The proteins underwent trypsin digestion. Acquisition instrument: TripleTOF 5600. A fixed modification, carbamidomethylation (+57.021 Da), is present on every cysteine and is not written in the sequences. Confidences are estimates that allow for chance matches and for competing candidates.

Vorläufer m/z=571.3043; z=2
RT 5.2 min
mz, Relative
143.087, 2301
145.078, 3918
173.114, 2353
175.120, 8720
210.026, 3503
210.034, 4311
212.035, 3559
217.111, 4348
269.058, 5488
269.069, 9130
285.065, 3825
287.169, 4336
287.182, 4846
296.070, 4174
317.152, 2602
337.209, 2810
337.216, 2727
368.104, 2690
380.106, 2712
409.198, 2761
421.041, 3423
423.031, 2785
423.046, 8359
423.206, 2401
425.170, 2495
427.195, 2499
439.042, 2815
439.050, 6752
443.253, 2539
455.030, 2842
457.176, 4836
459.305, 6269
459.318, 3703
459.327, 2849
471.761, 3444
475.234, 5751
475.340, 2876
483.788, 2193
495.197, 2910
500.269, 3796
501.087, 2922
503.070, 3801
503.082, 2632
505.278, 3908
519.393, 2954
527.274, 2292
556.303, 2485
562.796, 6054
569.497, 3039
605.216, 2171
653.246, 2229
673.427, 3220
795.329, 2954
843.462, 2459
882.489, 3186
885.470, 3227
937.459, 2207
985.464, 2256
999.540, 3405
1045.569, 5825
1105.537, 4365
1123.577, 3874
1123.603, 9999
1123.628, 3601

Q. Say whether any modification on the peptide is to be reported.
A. Modifications to report: none.

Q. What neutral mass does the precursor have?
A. 1140.594 Da, from (m/z − 1.00728) × 2.

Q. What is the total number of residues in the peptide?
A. The peptide has 11 residues.

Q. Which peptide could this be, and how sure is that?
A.
  AAGGPDVDKRR (confidence 99%)

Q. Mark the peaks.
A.
ion	m/z
y(1)	175.12
y(5)^2+	337.21
y(7)^2+	443.25
y(3)	459.32
y(8)^2+	471.76
y(9)^2+	500.27
y(10)-17^2+	527.27
precursor-17^2+	562.80
y(9)	999.54

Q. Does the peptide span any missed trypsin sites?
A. n = 2; after K9 and R10.

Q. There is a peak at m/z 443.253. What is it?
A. For m/z 443.253, the assignment is y(7)^2+: the last 7 residues (PDVDKRR), charge 2+.

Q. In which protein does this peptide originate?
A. Large ribosomal subunit protein bL9 (rplI, A0A423V683), residues 104 to 114.

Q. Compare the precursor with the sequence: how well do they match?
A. Since the calculated m/z is 571.3073, the error works out to -5.2 ppm.